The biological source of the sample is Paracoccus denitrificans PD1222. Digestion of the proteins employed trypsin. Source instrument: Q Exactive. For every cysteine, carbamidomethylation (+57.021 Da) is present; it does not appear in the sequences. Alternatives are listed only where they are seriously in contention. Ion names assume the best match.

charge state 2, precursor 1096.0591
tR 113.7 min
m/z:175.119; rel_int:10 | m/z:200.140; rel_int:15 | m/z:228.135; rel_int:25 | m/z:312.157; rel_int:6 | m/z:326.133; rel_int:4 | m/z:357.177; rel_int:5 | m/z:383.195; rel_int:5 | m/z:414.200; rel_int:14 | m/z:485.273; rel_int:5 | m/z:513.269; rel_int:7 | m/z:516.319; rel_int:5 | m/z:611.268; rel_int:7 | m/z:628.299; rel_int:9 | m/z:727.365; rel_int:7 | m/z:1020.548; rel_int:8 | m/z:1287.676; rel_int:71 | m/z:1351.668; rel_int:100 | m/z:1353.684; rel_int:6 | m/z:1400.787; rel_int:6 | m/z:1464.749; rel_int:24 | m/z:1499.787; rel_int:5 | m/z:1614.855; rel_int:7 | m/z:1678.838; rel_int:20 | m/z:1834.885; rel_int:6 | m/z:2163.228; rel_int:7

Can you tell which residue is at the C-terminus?
The residue is arginine (R).

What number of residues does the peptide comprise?
Peptide length = 20 residues.

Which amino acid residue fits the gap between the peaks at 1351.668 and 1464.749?
The separation is 113.081, consistent with leucine or isoleucine (L/I) at residue mass 113.084.

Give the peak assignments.
175.119 -> y1; 516.319 -> y4; 1020.548 -> y9; 1351.668 -> y12; 1464.749 -> y13; 1678.838 -> y15; 228.135 -> b2; 357.177 -> b3; 414.200 -> b4; 513.269 -> b5; 628.299 -> b6; 727.365 -> b7; 1287.676 -> y12-CH4SO; 1614.855 -> y15-CH4SO; 611.268 -> b6-NH3; 200.140 -> a2; 485.273 -> a5

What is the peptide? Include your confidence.
NLEGVDVLPSM(+15.99)GANVYDILR
Probability correct: 99%
Also possible: n/a

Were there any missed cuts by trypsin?
Count: 0.